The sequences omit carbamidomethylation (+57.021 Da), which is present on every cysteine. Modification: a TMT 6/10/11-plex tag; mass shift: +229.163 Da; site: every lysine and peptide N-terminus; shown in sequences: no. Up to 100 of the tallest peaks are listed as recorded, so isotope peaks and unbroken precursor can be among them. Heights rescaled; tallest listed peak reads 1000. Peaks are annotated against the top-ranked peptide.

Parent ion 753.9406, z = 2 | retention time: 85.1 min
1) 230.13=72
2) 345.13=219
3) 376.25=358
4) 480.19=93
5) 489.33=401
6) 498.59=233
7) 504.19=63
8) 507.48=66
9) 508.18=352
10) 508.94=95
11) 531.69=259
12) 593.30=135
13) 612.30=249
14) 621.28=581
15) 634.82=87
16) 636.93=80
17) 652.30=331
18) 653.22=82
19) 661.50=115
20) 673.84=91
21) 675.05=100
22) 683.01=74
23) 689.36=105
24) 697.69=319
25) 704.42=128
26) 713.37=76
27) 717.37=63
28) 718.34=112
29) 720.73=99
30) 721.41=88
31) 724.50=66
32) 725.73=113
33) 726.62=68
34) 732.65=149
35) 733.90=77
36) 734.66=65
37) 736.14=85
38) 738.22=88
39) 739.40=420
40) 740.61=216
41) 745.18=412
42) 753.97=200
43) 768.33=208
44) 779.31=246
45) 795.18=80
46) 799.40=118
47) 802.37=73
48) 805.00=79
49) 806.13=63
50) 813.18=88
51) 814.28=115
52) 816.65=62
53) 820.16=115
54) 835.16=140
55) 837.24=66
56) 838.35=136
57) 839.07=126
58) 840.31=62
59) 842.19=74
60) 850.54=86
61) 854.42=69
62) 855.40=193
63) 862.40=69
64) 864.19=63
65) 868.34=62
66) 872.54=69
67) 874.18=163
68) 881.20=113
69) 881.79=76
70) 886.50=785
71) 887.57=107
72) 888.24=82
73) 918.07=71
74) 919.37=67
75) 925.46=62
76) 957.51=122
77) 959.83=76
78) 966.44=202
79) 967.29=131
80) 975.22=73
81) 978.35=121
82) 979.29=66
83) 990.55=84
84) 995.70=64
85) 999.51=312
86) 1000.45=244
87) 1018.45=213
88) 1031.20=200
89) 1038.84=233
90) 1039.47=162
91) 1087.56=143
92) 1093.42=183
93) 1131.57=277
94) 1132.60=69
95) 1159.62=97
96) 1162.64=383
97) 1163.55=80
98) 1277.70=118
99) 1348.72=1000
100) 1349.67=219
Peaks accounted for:
mz,ion
376.25,y1 +K
489.33,y2 +I
652.30,y3 +Y
739.40,y4 +S
886.50,y5 +F
999.51,y6 +I
1162.64,y7 +Y
345.13,b1 +D
508.18,b2 +Y
621.28,b3 +I
768.33,b4 +F
855.40,b5 +S
1018.45,b6 +Y
1131.57,b7 +I
721.41,y4-H2O
480.19,a2
593.30,a3
745.18,precursor-H2O 2+
653.22,y3 M+1
887.57,y5 M+1
1132.60,b7 M+1
1163.55,y7 M+1
Peptide call: DYIFSYIK
Estimated probability: 99%
Molecular formula: C68[13C]8H113N11[15N]2O18 | Cleavages seen: 7 of 7 | From protein: Malate synthase A (aceB, P08997) | Residues: 278-285 | Precursor neutral mass: 1505.867 Da | Order not shown by the fragments: none

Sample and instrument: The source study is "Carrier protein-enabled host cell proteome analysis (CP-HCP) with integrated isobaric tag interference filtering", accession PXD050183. The origin of the sample is Escherichia coli. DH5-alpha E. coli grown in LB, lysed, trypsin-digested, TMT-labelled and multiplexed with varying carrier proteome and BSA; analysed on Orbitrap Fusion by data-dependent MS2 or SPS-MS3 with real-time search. Sample details: strain: DH5-alpha; material: cell lysate digest; medium: LB broth. Enzymatic digestion was performed using trypsin. Peptides were fragmented with CID and the spectra were recorded on Orbitrap Fusion. Fragment m/z values are accurate only to about 0.5.